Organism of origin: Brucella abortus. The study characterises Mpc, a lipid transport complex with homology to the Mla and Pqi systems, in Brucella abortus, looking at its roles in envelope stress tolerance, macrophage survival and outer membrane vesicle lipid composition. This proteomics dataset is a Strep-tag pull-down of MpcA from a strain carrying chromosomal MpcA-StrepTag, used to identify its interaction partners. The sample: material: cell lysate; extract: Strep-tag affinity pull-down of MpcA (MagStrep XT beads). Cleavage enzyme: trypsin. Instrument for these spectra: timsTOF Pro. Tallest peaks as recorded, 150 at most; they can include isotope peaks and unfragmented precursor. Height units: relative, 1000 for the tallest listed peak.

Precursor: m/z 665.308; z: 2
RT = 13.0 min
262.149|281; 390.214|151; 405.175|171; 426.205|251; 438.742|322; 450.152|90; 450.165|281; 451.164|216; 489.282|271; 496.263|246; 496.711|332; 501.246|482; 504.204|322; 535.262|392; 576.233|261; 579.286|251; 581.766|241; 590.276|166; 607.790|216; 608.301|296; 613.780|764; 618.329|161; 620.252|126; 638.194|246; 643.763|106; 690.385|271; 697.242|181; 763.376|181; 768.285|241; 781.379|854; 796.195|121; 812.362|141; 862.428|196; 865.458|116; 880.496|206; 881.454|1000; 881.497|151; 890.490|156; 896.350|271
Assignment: DGNYVYEGERK
Conf.: very high, 99%
Close rivals: none in contention
Molecular formula: C57H84N16O21
Calculated monoisotopic mass: 1328.5997 Da
Intensity explained: 25%
Backbone bonds with an ion: 6 of 10
Protein match: Enolase (eno, Q57D07)
Neutral mass: 1328.601 Da
Order not fixed by the main ion series: N3-Y4, G8-K11
Peak assignments: {"426.205": "int. YVY", "450.165": "b4", "489.282": "y4", "579.286": "y9++", "607.790": "y10++", "618.329": "y5", "763.376": "y6-H2O", "781.379": "y6", "862.428": "y7-H2O"}